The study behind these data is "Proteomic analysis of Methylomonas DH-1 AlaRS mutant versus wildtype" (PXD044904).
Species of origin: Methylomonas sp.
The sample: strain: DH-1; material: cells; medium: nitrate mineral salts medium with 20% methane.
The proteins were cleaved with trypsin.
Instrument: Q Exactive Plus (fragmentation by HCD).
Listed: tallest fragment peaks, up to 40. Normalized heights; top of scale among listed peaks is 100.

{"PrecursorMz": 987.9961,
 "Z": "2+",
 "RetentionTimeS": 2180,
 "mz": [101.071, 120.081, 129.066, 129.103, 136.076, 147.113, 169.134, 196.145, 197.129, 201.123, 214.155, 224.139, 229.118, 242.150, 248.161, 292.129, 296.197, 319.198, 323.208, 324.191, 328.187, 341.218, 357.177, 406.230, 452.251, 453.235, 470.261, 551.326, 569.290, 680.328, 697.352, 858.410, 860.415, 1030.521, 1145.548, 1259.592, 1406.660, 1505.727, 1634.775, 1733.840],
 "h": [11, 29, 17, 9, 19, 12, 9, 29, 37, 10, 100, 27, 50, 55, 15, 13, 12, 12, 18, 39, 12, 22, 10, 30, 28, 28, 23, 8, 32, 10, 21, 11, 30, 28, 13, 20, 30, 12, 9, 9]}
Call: QIVEVFNDGLYQYSATK
Probability correct: 99%
Molecular formula: C90H135N21O29
Monoisotopic mass: 1973.9735 Da
Error: +2.1 ppm
Explained intensity: 87%
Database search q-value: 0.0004
Protein: Probable cytosol aminopeptidase (pepA, A0A177N2R3)
Residues: 128-144
Observed mass: 1973.978 Da
Order taken from the database: Q1-I2, G9-L10
Ion assignments:
- 147.113: y1 +K
- 248.161: y2 +T
- 319.198: y3 +A
- 406.230: y4 +S
- 569.290: y5 +Y
- 697.352: y6 +Q
- 860.415: y7 +Y
- 1030.521: y9 +GL
- 1145.548: y10 +D
- 1259.592: y11 +N
- 1406.660: y12 +F
- 1505.727: y13 +V
- 1634.775: y14 +E
- 1733.840: y15 +V
- 242.150: b2 +QI
- 341.218: b3 +V
- 470.261: b4 +E
- 129.103: y1-H2O
- 680.328: y6-NH3
- 858.410: y15-H2O^2+
- 224.139: b2-H2O
- 323.208: b3-H2O
- 324.191: b3-NH3
- 452.251: b4-H2O
- 453.235: b4-NH3
- 101.071: a1
- 214.155: a2
- 201.123: internal VE-CO
- 229.118: internal VE
- 292.129: internal YQ
- 328.187: internal VEV
- 120.081: imm F
- 136.076: imm Y